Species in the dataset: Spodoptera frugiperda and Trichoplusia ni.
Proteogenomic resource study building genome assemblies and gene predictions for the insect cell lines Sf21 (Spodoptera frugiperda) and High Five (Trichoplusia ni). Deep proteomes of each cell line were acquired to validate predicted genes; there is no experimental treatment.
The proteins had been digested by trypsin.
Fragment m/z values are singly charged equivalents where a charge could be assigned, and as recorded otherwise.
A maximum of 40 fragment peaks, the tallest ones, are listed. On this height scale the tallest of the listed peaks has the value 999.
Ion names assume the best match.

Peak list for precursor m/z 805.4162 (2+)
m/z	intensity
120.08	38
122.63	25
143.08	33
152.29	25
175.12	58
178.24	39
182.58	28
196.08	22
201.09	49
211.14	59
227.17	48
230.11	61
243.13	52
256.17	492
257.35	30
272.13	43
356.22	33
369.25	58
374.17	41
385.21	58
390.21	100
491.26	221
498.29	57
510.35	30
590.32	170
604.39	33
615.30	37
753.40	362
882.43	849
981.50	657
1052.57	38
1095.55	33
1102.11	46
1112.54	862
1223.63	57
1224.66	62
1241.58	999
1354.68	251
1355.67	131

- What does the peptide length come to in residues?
  14 residues in total.

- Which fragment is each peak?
  y1	175.12
y3	390.21
y4	491.26
y5	590.32
y6	753.40
y7	882.43
y8	981.50
y9	1112.54
y10	1241.58
y11	1354.68
b2	143.08
b3	256.17
b4	369.25
b5	498.29
int(LL)	227.17
int(LE)	243.13
int(LLE)	356.22
int(LEM)	374.17

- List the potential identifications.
  AALLEMVEYVTSQR (confident, 99%)

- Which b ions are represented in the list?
  b2, b3, b4 and b5.

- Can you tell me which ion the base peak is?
  At m/z 1241.58: y10, corresponding to the last 10 residues (EMVEYVTSQR), charge 1+.

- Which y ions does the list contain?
  y1, y3, y4, y5, y6, y7, y8, y9, y10 and y11.

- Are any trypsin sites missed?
  Count: 0.